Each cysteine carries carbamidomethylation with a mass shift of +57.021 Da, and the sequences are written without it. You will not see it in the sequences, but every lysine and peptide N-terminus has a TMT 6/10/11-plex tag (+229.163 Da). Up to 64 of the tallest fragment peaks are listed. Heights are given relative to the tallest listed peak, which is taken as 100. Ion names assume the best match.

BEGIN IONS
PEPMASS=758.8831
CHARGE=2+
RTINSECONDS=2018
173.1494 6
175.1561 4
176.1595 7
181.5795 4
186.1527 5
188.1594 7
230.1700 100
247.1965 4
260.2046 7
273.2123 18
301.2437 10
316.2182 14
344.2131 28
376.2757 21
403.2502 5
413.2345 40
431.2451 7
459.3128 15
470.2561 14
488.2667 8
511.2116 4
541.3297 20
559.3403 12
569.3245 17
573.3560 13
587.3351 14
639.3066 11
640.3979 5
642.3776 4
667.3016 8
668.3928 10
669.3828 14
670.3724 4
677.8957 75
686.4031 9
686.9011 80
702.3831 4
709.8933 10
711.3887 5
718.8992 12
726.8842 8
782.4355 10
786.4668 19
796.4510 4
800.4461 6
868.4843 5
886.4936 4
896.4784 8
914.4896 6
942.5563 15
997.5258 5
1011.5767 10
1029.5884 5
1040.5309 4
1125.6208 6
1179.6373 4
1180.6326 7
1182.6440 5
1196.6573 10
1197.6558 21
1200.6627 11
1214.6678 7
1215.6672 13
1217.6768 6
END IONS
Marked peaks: 230.1700 is tag ion, 316.2182 is a1, 344.2131 is b1, 376.2757 is y1, 413.2345 is b2-H3PO4, 459.3128 is y2-CH4SO, 470.2561 is b3-H3PO4, 511.2116 is b2, 569.3245 is b4-H3PO4, 573.3560 is y3-CH4SO, 639.3066 is a4, 667.3016 is b4, 668.3928 is b5-H3PO4, 709.8933 is precursor-H3PO4++, 726.8842 is precursor-CH4SO++, 782.4355 is b6-H3PO4, 786.4668 is y5-CH4SO, 896.4784 is b7-H3PO4, 942.5563 is y7-CH4SO
Proposed peptide: NS(ph)GVVNNM(ox)K (prob. 99%)
Formula: C54[13C]8H108N15[15N]2O22PS
Matched intensity: 43%
Source protein: PRE-binding protein (PF3D7_1011800, Q8IJS7)
Protein positions: 19-27
Protein's organism: Plasmodium falciparum

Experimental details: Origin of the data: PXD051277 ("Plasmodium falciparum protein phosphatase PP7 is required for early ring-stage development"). Source species: Plasmodium falciparum 3D7. Sample details: strain: 3D7 DiCre PP7-HA:loxP; material: schizonts (saponin-lysed parasite pellet); medium: RPMI 1640 with Albumax II in human erythrocytes; extract: SMOAC phosphopeptide enrichment, basic reversed-phase fractionation; tmt channels: vehicle (DMSO) vs rapamycin-induced PP7 disruption, 5 each; fraction: fraction 4. For digestion, trypsin was used. Mass spectrometer: Orbitrap Eclipse. Fragmentation method: HCD.